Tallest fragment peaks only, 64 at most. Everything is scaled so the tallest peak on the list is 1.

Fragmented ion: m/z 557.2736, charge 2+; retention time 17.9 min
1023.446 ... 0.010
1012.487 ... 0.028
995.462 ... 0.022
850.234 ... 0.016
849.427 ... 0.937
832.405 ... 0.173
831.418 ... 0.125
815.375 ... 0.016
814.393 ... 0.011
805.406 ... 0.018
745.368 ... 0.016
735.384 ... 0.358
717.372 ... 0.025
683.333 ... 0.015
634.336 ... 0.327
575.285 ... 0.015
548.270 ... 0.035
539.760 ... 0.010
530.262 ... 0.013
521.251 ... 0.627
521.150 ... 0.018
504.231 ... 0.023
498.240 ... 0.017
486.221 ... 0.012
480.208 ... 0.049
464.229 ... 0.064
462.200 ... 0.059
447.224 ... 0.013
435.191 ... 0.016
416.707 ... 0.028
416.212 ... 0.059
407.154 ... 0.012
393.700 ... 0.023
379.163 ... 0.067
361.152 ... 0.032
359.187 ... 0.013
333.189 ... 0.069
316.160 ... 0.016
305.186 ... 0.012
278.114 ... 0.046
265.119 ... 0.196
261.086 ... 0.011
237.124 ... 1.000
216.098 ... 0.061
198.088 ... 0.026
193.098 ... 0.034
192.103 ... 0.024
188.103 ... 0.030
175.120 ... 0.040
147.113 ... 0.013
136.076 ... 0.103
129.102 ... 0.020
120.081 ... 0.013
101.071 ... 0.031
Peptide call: TYNTLGMGTR
Match confidence: 50%
Alternative assignments: TYNTIGMGTR (50%)
The I/L forms fit the peaks equally well.
Fragment annotation (top candidate):
- 136.076: Imm-Y
- 175.120: y1
- 188.103: int(NT-CO)
- 198.088: int(NT-H2O)
- 216.098: int(NT)
- 237.124: a2
- 265.119: b2
- 278.114: int(YN)
- 316.160: y3-NH3
- 333.189: y3
- 359.187: y7-H2O^2
- 361.152: b3-H2O
- 379.163: b3
- 416.212: y8-H2O^2
- 416.707: y8-NH3^2
- 462.200: b4-H2O
- 464.229: y4
- 480.208: b4
- 498.240: y9-NH3^2
- 521.251: y5
- 548.270: prec-H2O^2
- 575.285: b5-H2O
- 634.336: y6
- 717.372: y7-H2O
- 735.384: y7
- 831.418: y8-H2O
- 832.405: y8-NH3
- 849.427: y8
- 995.462: y9-NH3
- 1012.487: y9

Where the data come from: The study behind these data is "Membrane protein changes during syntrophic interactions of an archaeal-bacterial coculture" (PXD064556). Species listed for the study: Nitratidesulfovibrio vulgaris str. Hildenborough and Methanococcus maripaludis S2. Sample conditions: treatment: monoculture; material: whole cells; medium: CCMA medium, anaerobic, 37 °C; time: stationary phase. Digestion: trypsin. Instrument = Orbitrap Exploris 480; fragmentation = HCD.